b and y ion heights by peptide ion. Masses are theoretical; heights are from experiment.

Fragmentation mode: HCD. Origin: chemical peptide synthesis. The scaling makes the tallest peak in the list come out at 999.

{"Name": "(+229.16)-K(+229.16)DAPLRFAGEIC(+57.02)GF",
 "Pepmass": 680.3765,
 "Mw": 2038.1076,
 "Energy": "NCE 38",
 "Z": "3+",
 "ms2": [[166.086, 390, "y1"], [223.108, 210, "y2"], [294.218, 40, "b1++"], [351.731, 579, "b2++"], [383.138, 140, "y3"], [387.250, 80, "b3++"], [435.776, 20, "b4++"], [492.318, 40, "b5++"], [570.369, 50, "b6++"], [587.428, 40, "b1"], [643.903, 10, "b7++"], [679.421, 40, "b8++"], [702.455, 240, "b2"], [707.932, 110, "b9++"], [772.453, 999, "b10++"], [828.995, 120, "b11++"], [909.011, 30, "b12++"], [937.522, 30, "b13++"], [1266.630, 30, "y11"], [1337.667, 50, "y12"]]}

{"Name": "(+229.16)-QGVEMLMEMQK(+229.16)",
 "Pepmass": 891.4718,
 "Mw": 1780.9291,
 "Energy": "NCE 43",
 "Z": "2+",
 "ms2": [[358.229, 669, "b1"], [376.276, 589, "y1"], [415.250, 819, "b2"], [504.334, 240, "y2"], [514.319, 440, "b3"], [635.375, 220, "y3"], [643.361, 999, "b4"], [764.417, 100, "y4"], [774.402, 490, "b5"], [887.486, 270, "b6"], [895.458, 120, "y5"], [1008.542, 40, "y6"], [1018.526, 110, "b7"], [1147.569, 100, "b8"]]}

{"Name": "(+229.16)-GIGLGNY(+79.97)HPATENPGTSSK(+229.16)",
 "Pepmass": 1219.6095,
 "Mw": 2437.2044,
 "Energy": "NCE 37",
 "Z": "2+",
 "ms2": [[287.192, 200, "b1"], [376.276, 300, "y1"], [400.276, 230, "b2"], [457.297, 210, "b3"], [463.308, 200, "y2"], [550.340, 240, "y3"], [570.381, 290, "b4"], [627.403, 100, "b5"], [651.387, 90, "y4"], [708.409, 80, "y5"], [741.446, 320, "b6"], [805.462, 999, "y6"], [817.382, 70, "b13++"], [919.505, 310, "y7"], [934.922, 50, "y15++"], [984.475, 270, "b7"], [1048.547, 130, "y8"], [1121.534, 440, "b8"], [1149.595, 200, "y9"], [1289.624, 80, "b10"], [1317.685, 739, "y11"], [1454.744, 70, "y12"], [1633.757, 130, "b13"]]}

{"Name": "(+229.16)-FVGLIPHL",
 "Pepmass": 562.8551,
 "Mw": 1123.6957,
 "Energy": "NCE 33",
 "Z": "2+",
 "ms2": [[269.161, 320, "y2"], [366.214, 999, "y3"], [377.239, 60, "b1"], [476.307, 60, "b2"], [479.298, 20, "y4"], [497.308, 180, "b7++"], [533.328, 140, "b3"], [646.413, 769, "b4"], [759.497, 959, "b5"]]}

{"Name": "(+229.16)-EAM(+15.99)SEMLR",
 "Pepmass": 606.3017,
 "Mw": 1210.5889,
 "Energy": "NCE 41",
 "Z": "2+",
 "ms2": [[175.119, 999, "y1"], [288.203, 79, "y2"], [359.213, 394, "b1"], [419.243, 315, "y3"], [430.250, 237, "b2"], [548.286, 263, "y4"], [577.285, 53, "b3"], [635.318, 237, "y5"], [664.317, 53, "b4"], [793.360, 158, "b5"], [924.400, 53, "b6"]]}

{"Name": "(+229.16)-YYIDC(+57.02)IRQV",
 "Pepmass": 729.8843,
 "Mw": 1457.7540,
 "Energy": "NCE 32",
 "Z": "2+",
 "ms2": [[246.145, 70, "y2"], [393.234, 539, "b1"], [402.246, 80, "y3"], [515.330, 60, "y4"], [556.297, 300, "b2"], [607.315, 599, "b7++"], [669.381, 230, "b3"], [671.345, 170, "b8++"], [675.361, 999, "y5"], [784.408, 879, "b4"], [790.388, 150, "y6"], [903.472, 120, "y7"], [944.439, 240, "b5"], [1057.523, 110, "b6"], [1066.535, 250, "y8"]]}

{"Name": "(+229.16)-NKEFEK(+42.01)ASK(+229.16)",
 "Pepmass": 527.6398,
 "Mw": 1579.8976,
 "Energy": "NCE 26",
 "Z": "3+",
 "ms2": [[232.158, 10, "y2++"], [236.658, 60, "b2++"], [301.179, 80, "b3++"], [352.729, 190, "y4++"], [374.713, 40, "b4++"], [376.276, 370, "y1"], [417.250, 50, "y5++"], [439.234, 50, "b5++"], [463.308, 979, "y2"], [472.308, 250, "b2"], [490.784, 60, "y6++"], [524.287, 220, "b6++"], [534.345, 999, "y3"], [559.806, 70, "b7++"], [601.351, 380, "b3"], [704.450, 220, "y4"], [748.419, 140, "b4"], [833.493, 120, "y5"], [877.462, 130, "b5"]]}

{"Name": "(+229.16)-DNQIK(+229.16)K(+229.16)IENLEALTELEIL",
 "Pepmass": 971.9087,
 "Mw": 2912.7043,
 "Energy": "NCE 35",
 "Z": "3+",
 "ms2": [[132.102, 200, "y1"], [245.186, 632, "y2"], [345.197, 400, "b1"], [374.229, 33, "y3"], [459.240, 67, "b2"], [529.324, 100, "b5++"], [587.299, 133, "b3"], [700.383, 100, "b4"], [707.953, 300, "b6++"], [764.495, 266, "b7++"], [829.016, 400, "b8++"], [886.038, 400, "b9++"], [942.580, 300, "b10++"], [1007.101, 999, "b11++"], [1042.620, 999, "b12++"], [1057.641, 33, "b5"], [1099.162, 632, "b13++"], [1149.685, 300, "b14++"], [1214.207, 732, "b15++"], [1270.749, 200, "b16++"], [1335.270, 300, "b17++"]]}

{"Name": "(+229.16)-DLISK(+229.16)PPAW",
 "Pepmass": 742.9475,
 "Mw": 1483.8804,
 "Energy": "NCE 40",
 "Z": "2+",
 "ms2": [[205.097, 50, "y1"], [276.134, 60, "y2"], [345.197, 659, "b1"], [373.187, 230, "y3"], [458.281, 480, "b2"], [470.240, 999, "y4"], [508.331, 549, "b5++"], [556.858, 130, "b6++"], [571.365, 340, "b3"], [605.384, 20, "b7++"], [640.903, 130, "b8++"], [658.397, 170, "b4"], [827.498, 50, "y5"], [914.530, 60, "y6"], [1015.655, 40, "b5"], [1027.614, 30, "y7"], [1140.698, 20, "y8"]]}

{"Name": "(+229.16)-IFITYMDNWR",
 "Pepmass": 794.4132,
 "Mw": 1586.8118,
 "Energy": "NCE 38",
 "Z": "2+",
 "ms2": [[175.119, 519, "y1"], [343.254, 849, "b1"], [361.198, 160, "y2"], [475.241, 999, "y3"], [490.323, 549, "b2"], [590.268, 50, "y4"], [603.407, 290, "b3"], [704.454, 290, "b4"], [721.309, 50, "y5"], [867.518, 170, "b5"], [884.372, 80, "y6"], [985.420, 190, "y7"], [1098.504, 140, "y8"], [1113.585, 210, "b7"], [1227.628, 60, "b8"], [1245.572, 340, "y9"]]}

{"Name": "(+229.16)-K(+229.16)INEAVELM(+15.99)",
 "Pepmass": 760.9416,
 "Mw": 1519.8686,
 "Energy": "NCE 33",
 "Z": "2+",
 "ms2": [[166.053, 210, "y1"], [279.137, 130, "y2"], [408.180, 10, "y3"], [472.302, 180, "b4++"], [507.821, 420, "b5++"], [557.355, 390, "b6++"], [587.428, 50, "b1"], [621.877, 999, "b7++"], [678.419, 230, "b8++"], [700.512, 20, "b2"], [814.555, 20, "b3"], [943.598, 50, "b4"], [1014.635, 90, "b5"], [1113.703, 70, "b6"], [1242.746, 60, "b7"]]}

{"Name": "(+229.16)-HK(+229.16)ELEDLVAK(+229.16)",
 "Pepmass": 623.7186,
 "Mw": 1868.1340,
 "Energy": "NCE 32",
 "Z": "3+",
 "ms2": [[362.747, 50, "b2++"], [367.229, 60, "b1"], [376.276, 150, "y1"], [427.268, 190, "b3++"], [447.313, 330, "y2"], [483.810, 140, "b4++"], [546.381, 200, "y3"], [548.332, 210, "b5++"], [605.845, 999, "b6++"], [659.465, 330, "y4"], [662.387, 340, "b7++"], [711.922, 270, "b8++"], [747.440, 80, "b9++"], [751.963, 110, "y9++"], [774.492, 120, "y5"], [1145.661, 30, "y8"]]}

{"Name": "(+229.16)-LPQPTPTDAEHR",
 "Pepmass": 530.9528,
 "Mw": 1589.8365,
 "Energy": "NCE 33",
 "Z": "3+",
 "ms2": [[175.119, 100, "y1"], [312.178, 160, "y2"], [343.254, 470, "b1"], [364.670, 10, "y6++"], [413.196, 300, "y7++"], [440.307, 60, "b2"], [441.220, 20, "y3"], [512.258, 170, "y4"], [568.366, 999, "b3"], [627.284, 80, "y5"], [728.332, 90, "y6"], [766.466, 60, "b5"], [825.385, 609, "y7"], [926.433, 20, "y8"], [1023.485, 30, "y9"]]}